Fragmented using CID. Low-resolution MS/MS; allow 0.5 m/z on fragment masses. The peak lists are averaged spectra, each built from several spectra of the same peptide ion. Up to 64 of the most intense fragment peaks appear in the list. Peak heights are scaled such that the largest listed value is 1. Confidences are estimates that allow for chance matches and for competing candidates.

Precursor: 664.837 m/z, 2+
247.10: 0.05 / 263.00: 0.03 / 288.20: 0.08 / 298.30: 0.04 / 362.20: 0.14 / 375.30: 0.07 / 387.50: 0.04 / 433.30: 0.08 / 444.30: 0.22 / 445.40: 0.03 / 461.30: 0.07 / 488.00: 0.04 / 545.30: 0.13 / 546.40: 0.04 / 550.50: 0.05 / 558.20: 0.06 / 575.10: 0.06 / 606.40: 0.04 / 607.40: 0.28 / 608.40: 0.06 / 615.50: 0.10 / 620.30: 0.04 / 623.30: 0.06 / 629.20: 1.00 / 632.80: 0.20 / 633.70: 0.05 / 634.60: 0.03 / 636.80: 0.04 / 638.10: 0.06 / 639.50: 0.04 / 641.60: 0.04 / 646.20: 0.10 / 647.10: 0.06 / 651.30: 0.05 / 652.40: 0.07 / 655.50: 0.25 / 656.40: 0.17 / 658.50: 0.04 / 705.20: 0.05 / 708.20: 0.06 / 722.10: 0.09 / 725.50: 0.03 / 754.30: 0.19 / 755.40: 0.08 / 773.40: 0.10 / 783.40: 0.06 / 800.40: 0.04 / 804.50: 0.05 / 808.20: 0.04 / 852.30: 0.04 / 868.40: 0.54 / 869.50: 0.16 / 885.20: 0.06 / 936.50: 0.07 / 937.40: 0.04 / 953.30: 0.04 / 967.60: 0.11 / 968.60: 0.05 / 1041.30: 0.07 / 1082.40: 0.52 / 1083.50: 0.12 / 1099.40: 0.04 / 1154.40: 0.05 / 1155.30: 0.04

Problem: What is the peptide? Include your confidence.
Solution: VM[+15.9949]DVNFYGVIR (almost certain)

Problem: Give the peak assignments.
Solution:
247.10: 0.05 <b2> / 263.00: 0.03 <?> / 288.20: 0.08 <y2> / 298.30: 0.04 <?> / 362.20: 0.14 <b3> / 375.30: 0.07 <?> / 387.50: 0.04 <?> / 433.30: 0.08 <a4> / 444.30: 0.22 <y4> / 445.40: 0.03 <y4 iso1> / 461.30: 0.07 <b4> / 488.00: 0.04 <?> / 545.30: 0.13 <?> / 546.40: 0.04 <?> / 550.50: 0.05 <?> / 558.20: 0.06 <b5-17> / 575.10: 0.06 <b5> / 606.40: 0.04 <?> / 607.40: 0.28 <y5> / 608.40: 0.06 <y5 iso1> / 615.50: 0.10 <y10^2> / 620.30: 0.04 <?> / 623.30: 0.06 <?> / 629.20: 1.00 <?> / 632.80: 0.20 <?> / 633.70: 0.05 <?> / 634.60: 0.03 <?> / 636.80: 0.04 <?> / 638.10: 0.06 <?> / 639.50: 0.04 <?> / 641.60: 0.04 <?> / 646.20: 0.10 <?> / 647.10: 0.06 <?> / 651.30: 0.05 <?> / 652.40: 0.07 <?> / 655.50: 0.25 <?> / 656.40: 0.17 <?> / 658.50: 0.04 <?> / 705.20: 0.05 <b6-17> / 708.20: 0.06 <?> / 722.10: 0.09 <b6> / 725.50: 0.03 <?> / 754.30: 0.19 <y6> / 755.40: 0.08 <y6 iso1> / 773.40: 0.10 <?> / 783.40: 0.06 <?> / 800.40: 0.04 <?> / 804.50: 0.05 <?> / 808.20: 0.04 <?> / 852.30: 0.04 <?> / 868.40: 0.54 <y7> / 869.50: 0.16 <y7 iso1> / 885.20: 0.06 <?> / 936.50: 0.07 <?> / 937.40: 0.04 <?> / 953.30: 0.04 <?> / 967.60: 0.11 <y8> / 968.60: 0.05 <y8 iso1> / 1041.30: 0.07 <?> / 1082.40: 0.52 <y9> / 1083.50: 0.12 <y9 iso1> / 1099.40: 0.04 <?> / 1154.40: 0.05 <?> / 1155.30: 0.04 <?>